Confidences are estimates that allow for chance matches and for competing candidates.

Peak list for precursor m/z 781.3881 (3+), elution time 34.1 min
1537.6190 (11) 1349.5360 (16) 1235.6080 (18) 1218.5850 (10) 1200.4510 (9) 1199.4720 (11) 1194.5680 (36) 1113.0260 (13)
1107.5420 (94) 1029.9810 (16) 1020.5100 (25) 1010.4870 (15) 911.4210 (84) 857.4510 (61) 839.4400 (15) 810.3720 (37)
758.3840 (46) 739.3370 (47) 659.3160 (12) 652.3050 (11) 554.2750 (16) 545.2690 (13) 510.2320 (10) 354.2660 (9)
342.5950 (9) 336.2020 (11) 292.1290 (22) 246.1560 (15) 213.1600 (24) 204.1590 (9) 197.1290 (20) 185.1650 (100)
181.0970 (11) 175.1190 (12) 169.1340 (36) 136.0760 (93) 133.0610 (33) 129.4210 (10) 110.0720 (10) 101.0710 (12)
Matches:
- VVHTTGYVYQSPVTASYNEAR (near certain, 99%)
Modified residues: none
Molecular formula: C104H156N28O34
Precursor mass error: +3.7 ppm
Bonds covered: 13 of 20
Source protein: Conserved protein (Rv2409c, P71734)
Species: Mycobacterium tuberculosis
Fragment ions:
y1	175.1190
y2	246.1560
y5	652.3050
y6	739.3370
y7	810.3720
y8	911.4210
y9	1010.4870
y10	1107.5420
y10^2	554.2750
y11	1194.5680
b3	336.2020
b7	758.3840
b8	857.4510
b9	1020.5100
b11	1235.6080
y10-H2O^2	545.2690
y20-H2O^2	1113.0260
b8-H2O	839.4400
b11-NH3	1218.5850
internal PV-CO	169.1340
internal PV	197.1290
internal YQ	292.1290
immonium Q	101.0710
immonium H	110.0720
immonium Y	136.0760

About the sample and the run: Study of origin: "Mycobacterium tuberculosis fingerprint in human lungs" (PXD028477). Organisms in this study: Homo sapiens and Mycobacterium tuberculosis H37Rv. Recorded for this sample: material: exhaled breath condensate; extract: total protein, trypsin digest. Protease for the digest: trypsin. The mass spectrometer was Q Exactive HF-X.